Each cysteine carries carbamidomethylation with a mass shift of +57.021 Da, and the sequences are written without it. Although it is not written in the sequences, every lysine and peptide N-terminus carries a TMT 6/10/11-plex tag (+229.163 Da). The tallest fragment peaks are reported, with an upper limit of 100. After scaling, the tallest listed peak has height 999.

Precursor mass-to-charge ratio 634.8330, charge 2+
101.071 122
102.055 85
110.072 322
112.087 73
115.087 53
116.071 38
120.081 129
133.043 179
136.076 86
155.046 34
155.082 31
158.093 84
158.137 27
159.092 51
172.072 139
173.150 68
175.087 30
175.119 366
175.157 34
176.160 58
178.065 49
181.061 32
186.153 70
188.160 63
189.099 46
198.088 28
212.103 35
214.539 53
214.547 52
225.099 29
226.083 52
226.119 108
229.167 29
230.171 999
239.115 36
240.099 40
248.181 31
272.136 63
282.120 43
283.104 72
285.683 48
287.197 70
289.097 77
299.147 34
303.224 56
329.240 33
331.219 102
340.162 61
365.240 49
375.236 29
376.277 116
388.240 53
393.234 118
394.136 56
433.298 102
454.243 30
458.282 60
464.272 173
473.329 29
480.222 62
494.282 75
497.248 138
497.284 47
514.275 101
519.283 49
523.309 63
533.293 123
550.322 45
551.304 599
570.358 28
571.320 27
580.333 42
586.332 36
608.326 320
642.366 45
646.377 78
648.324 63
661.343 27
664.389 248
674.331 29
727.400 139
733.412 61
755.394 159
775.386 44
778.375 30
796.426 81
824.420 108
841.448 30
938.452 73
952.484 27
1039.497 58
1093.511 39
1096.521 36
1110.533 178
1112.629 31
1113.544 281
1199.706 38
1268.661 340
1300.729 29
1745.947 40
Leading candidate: TYNFPQNR (confidence 98%)
Calculated monoisotopic mass: 1267.6512 Da; Precursor mass error: +0.2 ppm; Explained intensity: 39%; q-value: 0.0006; Taxon: Homo sapiens; Measured neutral mass: 1267.651 Da; Order not fixed by the main ion series: P5-N7
Ion assignments: 175.119 (y1), 514.275 (y4), 661.343 (y5), 775.386 (y6), 938.452 (y7), 331.219 (b1), 494.282 (b2), 608.326 (b3), 755.394 (b4), 158.093 (y1-NH3), 272.136 (y2-NH3), 497.248 (y4-NH3), 303.224 (a1), 580.333 (a3), 727.400 (a4), 1268.661 (p), 340.162 (internal-PQN), 101.071 (imm Q), 112.087 (imm R-NH3), 120.081 (imm F), 136.076 (imm Y), 230.171 (tag ion)

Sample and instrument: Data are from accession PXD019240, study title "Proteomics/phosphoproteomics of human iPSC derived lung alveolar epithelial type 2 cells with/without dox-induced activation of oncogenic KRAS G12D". Species: Homo sapiens. The digestion used trypsin. Data were collected on Q Exactive HF-X. Fragment peaks have been charge-reduced to 1+ wherever their charge could be determined.